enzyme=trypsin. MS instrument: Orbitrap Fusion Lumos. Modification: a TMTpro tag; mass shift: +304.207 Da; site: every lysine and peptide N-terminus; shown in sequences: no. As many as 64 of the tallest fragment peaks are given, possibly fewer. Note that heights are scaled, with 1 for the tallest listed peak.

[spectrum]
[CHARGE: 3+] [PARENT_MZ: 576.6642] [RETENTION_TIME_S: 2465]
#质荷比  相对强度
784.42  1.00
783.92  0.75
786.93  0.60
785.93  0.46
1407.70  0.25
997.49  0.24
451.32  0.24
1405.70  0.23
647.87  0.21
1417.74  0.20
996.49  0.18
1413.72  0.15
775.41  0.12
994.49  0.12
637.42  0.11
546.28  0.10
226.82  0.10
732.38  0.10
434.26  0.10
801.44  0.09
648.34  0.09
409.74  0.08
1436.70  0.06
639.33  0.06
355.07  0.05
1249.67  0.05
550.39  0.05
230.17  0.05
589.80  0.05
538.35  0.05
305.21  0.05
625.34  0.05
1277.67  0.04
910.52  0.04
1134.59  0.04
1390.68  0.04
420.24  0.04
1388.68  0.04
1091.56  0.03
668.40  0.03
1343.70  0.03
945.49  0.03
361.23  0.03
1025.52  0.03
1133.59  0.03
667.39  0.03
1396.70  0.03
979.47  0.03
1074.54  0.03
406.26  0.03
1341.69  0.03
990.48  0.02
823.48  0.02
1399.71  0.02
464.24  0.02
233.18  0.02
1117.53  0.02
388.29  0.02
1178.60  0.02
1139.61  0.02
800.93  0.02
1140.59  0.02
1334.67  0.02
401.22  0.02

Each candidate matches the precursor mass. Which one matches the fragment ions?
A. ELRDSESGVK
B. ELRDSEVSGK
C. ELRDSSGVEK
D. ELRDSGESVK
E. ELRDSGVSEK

D, which is ELRDSGESVK.

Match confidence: 99%
Labelled peaks: 451.32 = y1 | 647.87 = y9^2+ | 637.42 = y3 | 546.28 = b7^2+ | 434.26 = b1 | 801.44 = b4-17 | 409.74 = b4^2+ | 639.33 = b9^2+ | 1249.67 = a9 | 550.39 = y2 | 589.80 = b8^2+ | 305.21 = cleaved tag | 1277.67 = b9 | 910.52 = y6 | 1091.56 = b7 | 945.49 = b6-17 | 1074.54 = b7-17 | 406.26 = a1 | 823.48 = y5 | 1178.60 = b8 | 401.22 = b4-17^2+